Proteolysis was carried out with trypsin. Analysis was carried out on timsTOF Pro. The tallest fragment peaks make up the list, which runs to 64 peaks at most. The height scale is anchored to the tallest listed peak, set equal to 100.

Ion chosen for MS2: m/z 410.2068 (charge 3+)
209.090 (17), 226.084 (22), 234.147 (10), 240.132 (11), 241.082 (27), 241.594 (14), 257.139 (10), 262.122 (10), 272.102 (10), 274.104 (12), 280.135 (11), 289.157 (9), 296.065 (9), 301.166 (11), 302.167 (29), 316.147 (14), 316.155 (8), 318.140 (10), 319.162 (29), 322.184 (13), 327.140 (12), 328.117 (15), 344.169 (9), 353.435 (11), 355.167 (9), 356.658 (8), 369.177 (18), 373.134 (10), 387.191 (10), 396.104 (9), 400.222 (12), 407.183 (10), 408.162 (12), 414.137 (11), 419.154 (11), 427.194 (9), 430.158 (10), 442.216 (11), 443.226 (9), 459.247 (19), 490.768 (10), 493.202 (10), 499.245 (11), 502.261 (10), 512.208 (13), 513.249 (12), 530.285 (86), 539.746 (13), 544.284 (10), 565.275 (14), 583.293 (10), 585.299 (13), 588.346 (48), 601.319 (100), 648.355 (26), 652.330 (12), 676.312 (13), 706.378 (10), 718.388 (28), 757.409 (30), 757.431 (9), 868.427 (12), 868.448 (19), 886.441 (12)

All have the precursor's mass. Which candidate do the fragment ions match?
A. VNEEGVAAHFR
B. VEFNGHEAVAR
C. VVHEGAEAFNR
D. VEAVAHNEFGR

A

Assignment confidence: 0.99
Explained peaks:
601.319: y5+
530.285: y4+
757.409: y7+
459.247: y3+
868.448: y8-H2O+
565.275: y10++
512.208: b5-NH3+
322.184: y2+
886.441: y8+
513.249: y4-NH3+
499.245: y9-H2O++
442.216: y3-NH3+
301.166: y5++
430.158: internal-NEEG
373.134: internal-NEE